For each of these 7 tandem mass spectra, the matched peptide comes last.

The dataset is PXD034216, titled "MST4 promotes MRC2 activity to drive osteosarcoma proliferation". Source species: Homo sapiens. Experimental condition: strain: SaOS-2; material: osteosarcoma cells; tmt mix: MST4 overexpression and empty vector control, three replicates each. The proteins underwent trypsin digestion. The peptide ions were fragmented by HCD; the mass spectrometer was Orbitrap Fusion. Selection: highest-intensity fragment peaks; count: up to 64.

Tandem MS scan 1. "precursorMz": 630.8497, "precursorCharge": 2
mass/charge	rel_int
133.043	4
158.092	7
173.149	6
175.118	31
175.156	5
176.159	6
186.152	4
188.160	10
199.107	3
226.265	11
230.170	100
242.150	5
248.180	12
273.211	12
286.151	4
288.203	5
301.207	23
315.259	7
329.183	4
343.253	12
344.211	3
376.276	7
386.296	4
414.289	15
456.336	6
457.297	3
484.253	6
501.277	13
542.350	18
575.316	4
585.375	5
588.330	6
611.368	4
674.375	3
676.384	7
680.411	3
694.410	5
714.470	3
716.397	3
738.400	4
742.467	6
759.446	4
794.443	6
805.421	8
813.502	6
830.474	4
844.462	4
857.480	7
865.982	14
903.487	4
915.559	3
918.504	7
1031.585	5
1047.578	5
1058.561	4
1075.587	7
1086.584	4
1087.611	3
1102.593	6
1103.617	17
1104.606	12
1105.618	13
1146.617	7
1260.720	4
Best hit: [TMT6plex]-NLMQQELR
Posterior probability: 0.90
Modifications: a TMT 6/10/11-plex tag on the N-terminus
Monoisotopic mass: 1259.6859 Da
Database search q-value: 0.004
Protein match: Microtubule cross-linking factor 1 (MTCL1, Q9Y4B5)
Peak annotations: {"y1-NH3": 158.092, "y1": 175.118, "whole tag": 230.170, "y2": 288.203, "b1": 344.211, "b2": 457.297, "b3": 588.330, "b4": 716.397, "b5": 844.462, "b7": 1086.584}

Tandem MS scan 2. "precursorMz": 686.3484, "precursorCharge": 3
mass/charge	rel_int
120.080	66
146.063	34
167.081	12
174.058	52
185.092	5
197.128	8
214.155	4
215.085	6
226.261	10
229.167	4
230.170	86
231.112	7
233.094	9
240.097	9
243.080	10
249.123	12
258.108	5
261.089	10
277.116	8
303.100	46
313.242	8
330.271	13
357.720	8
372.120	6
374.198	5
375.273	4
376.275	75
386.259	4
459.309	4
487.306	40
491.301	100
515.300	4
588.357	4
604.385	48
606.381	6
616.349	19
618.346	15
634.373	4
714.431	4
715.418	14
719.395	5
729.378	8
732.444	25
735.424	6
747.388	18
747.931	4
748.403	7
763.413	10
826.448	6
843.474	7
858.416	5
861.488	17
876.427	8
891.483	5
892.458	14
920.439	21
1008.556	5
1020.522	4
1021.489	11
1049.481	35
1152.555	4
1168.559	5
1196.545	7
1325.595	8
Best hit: [Acetyl]-MEMEK[TMT6plex]EFEQIDK[TMT6plex]
Posterior probability: 0.99
Modifications: acetylation on the N-terminus, a TMT 6/10/11-plex tag on K5 and a TMT 6/10/11-plex tag on K12
Monoisotopic mass: 2056.0263 Da
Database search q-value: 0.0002
Protein match: Tyrosine-protein phosphatase non-receptor type 1 (PTPN1, P18031)
Peak annotations: {"imm(F)": 120.080, "a1": 146.063, "b1": 174.058, "whole tag": 230.170, "int EM-CO": 233.094, "int EQ-H2O": 240.097, "int EM-H2O": 243.080, "int EF-CO": 249.123, "int EQ": 258.108, "int EM": 261.089, "int EF": 277.116, "b2": 303.100, "y4-H2O 2+": 357.720, "y1": 376.275, "int EK[TMT6plex]-CO": 459.309, "int EK[TMT6plex]": 487.306, "y2": 491.301, "y3": 604.385, "int EK[TMT6plex]E": 616.349, "int MEK[TMT6plex]": 618.346, "int K[TMT6plex]EF": 634.373, "y4-H2O": 714.431, "y4-NH3": 715.418, "y4": 732.444, "int EMEK[TMT6plex]": 747.388, "y8 2+": 747.931, "int EK[TMT6plex]EF": 763.413, "y5-H2O": 843.474, "y5": 861.488, "b5": 920.439, "y6": 1008.556, "a6": 1021.489, "b6": 1049.481, "a7": 1168.559, "b7": 1196.545, "b8": 1325.595}

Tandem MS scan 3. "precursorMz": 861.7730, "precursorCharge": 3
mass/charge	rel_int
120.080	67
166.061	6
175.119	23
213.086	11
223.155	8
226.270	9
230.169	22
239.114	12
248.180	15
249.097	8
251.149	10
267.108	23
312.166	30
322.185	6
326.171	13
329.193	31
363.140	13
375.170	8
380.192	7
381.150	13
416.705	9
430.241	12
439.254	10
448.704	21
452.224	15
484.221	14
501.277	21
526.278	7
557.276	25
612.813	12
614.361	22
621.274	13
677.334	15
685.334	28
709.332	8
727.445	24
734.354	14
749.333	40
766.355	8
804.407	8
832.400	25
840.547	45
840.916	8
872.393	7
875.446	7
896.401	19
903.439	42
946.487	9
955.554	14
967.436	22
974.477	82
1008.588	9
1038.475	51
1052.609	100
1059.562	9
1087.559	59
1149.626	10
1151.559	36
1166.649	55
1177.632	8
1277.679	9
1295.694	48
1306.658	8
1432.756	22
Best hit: [TMT6plex]-M[Oxidation]EDQFAALHENPDIIIATPGR
Posterior probability: 0.99
Modifications: a TMT 6/10/11-plex tag on the N-terminus and oxidation on M1
Monoisotopic mass: 2582.3002 Da
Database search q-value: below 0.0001
Protein match: ATP-dependent RNA helicase DDX54 (DDX54, Q8TDD1)
Peak annotations: {"imm(F)": 120.080, "y1": 175.119, "int PD": 213.086, "int LH-CO": 223.155, "whole tag": 230.169, "int HE-CO": 239.114, "int HE-H2O": 249.097, "int LH": 251.149, "int HE": 267.108, "y3-NH3": 312.166, "int ALH": 322.185, "int PDI": 326.171, "y3": 329.193, "int HEN-H2O": 363.140, "int LHE": 380.192, "int HEN": 381.150, "y4": 430.241, "int PDII": 439.254, "y5": 501.277, "b3-CH4SO": 557.276, "y6": 614.361, "b3": 621.274, "b4-CH4SO": 685.334, "b10 2+": 709.332, "y7": 727.445, "b4": 749.333, "b11 2+": 766.355, "b5-CH4SO": 832.400, "b13 2+": 872.393, "b5": 896.401, "b6-CH4SO": 903.439, "y9": 955.554, "b6": 967.436, "b7-CH4SO": 974.477, "b7": 1038.475, "y10": 1052.609, "b8-CH4SO": 1087.559, "y11-NH3": 1149.626, "b8": 1151.559, "y11": 1166.649, "y12-H2O": 1277.679, "y12": 1295.694, "y13": 1432.756}

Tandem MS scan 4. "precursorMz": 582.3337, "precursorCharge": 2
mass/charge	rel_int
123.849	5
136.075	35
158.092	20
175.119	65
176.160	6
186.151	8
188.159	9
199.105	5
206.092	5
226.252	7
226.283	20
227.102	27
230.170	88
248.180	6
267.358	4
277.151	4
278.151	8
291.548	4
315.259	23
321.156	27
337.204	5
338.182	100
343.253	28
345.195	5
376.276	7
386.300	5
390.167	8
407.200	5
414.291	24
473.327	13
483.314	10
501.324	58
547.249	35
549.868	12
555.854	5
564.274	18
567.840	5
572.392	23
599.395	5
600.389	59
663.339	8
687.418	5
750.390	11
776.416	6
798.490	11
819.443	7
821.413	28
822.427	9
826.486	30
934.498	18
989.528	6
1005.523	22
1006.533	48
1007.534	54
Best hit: [TMT6plex]-LASVPEYR
Posterior probability: 0.99
Modifications: a TMT 6/10/11-plex tag on the N-terminus
Monoisotopic mass: 1162.6549 Da
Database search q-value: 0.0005
Protein match: Forkhead box protein K1 (FOXK1, P85037)
Peak annotations: {"imm(Y)": 136.075, "y1-NH3": 158.092, "y1": 175.119, "int PE-CO": 199.105, "int PE": 227.102, "whole tag": 230.170, "a1": 315.259, "y2-NH3": 321.156, "y2": 338.182, "b1": 343.253, "a2": 386.300, "int PEY": 390.167, "b2": 414.291, "a3": 473.327, "b3-H2O": 483.314, "b3": 501.324, "y4-NH3": 547.249, "y4": 564.274, "a4": 572.392, "b4": 600.389, "y5": 663.339, "a6": 798.490, "y7": 821.413, "b6": 826.486}

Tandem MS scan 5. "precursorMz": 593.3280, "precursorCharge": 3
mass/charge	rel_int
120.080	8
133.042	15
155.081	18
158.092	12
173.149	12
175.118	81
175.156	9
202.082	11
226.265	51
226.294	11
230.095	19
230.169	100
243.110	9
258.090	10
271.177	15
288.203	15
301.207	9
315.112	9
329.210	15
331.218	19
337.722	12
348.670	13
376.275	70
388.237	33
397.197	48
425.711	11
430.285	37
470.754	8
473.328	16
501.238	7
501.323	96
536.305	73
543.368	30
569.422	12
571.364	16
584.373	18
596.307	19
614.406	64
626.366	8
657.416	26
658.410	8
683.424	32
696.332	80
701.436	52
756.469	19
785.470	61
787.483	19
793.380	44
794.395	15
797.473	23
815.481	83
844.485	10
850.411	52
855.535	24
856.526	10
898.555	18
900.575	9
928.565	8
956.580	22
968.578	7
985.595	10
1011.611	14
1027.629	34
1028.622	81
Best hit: [TMT6plex]-ASLLSNLGPC[Carbamidomethyl]C[Carbamidomethyl]K[TMT6plex]
Posterior probability: 0.99
Modifications: a TMT 6/10/11-plex tag on the N-terminus, carbamidomethylation on C10, carbamidomethylation on C11 and a TMT 6/10/11-plex tag on K12
Monoisotopic mass: 1776.9632 Da
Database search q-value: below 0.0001
Protein match: Zinc finger CCCH domain-containing protein 13 (ZC3H13, Q5T200)
Peak annotations: {"imm(C(cam))": 133.042, "int GP": 155.081, "int SN": 202.082, "int PC[Carbamidomethyl]-CO": 230.095, "whole tag": 230.169, "int PC[Carbamidomethyl]": 258.090, "b1": 301.207, "int GPC[Carbamidomethyl]": 315.112, "y3 2+": 348.670, "y1": 376.275, "b2": 388.237, "y4 2+": 397.197, "y5 2+": 425.711, "a3": 473.328, "b3": 501.323, "y2": 536.305, "b4": 614.406, "b5-H2O": 683.424, "y3": 696.332, "b5": 701.436, "a6": 787.483, "y4": 793.380, "b6-H2O": 797.473, "b6": 815.481, "y5": 850.411, "a7": 900.575, "b7": 928.565, "b8": 985.595}

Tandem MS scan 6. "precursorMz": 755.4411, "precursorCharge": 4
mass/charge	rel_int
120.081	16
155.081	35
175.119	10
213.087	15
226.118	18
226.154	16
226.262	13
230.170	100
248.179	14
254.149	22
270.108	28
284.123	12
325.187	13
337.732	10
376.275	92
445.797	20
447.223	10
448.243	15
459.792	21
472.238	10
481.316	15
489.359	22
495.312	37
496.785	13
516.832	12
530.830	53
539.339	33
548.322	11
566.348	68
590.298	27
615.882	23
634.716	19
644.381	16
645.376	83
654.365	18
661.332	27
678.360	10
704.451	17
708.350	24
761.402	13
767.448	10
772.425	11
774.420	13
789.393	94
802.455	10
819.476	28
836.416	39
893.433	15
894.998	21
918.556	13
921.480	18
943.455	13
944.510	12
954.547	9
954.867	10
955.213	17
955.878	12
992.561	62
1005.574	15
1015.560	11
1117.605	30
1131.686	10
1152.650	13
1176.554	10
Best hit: [TMT6plex]-K[TMT6plex]SPFAAAVGQEK[TMT6plex]PVFEPGDK[TMT6plex]
Posterior probability: 0.99
Modifications: a TMT 6/10/11-plex tag on the N-terminus, a TMT 6/10/11-plex tag on K1, a TMT 6/10/11-plex tag on K12 and a TMT 6/10/11-plex tag on K20
Monoisotopic mass: 3017.7361 Da
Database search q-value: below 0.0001
Protein match: Protein KRI1 homolog (KRI1, Q8N9T8)
Peak annotations: {"imm(F)": 120.081, "whole tag": 230.170, "int PGD": 270.108, "int EPG": 284.123, "b2 2+": 337.732, "y1": 376.275, "b4 2+": 459.792, "b5 2+": 495.312, "b6 2+": 530.830, "y3": 548.322, "b7 2+": 566.348, "b8 2+": 615.882, "b12 3+": 634.716, "y4": 645.376, "y5": 774.420, "y10 2+": 802.455, "y12 2+": 894.998, "y6": 921.480, "y15 2+": 1015.560, "y8": 1117.605, "b7": 1131.686}

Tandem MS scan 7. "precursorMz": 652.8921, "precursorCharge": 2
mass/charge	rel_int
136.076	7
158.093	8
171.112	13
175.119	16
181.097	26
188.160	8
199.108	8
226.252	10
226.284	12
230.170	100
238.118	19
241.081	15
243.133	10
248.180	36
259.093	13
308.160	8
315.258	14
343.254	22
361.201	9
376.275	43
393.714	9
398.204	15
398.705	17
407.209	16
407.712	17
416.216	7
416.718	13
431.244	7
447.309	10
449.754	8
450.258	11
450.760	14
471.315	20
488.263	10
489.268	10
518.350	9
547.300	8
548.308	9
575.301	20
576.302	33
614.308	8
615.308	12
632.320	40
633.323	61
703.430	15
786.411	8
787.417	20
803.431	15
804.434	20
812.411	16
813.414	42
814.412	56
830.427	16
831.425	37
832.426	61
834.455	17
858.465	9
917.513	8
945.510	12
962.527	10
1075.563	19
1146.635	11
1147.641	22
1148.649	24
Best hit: [TMT6plex]-LQMGQAAK[TMT6plex]
Posterior probability: 0.90
Modifications: a TMT 6/10/11-plex tag on the N-terminus and a TMT 6/10/11-plex tag on K8
Monoisotopic mass: 1303.7688 Da
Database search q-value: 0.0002
Protein match: Alanine--tRNA ligase, mitochondrial (AARS2, Q5JTZ9)
Peak annotations: {"whole tag": 230.170, "a1": 315.258, "b1": 343.254, "y1": 376.275, "y2": 447.309, "b2": 471.315, "y3": 518.350, "y5": 703.430, "b6": 858.465, "y7-NH3": 945.510, "y7": 962.527}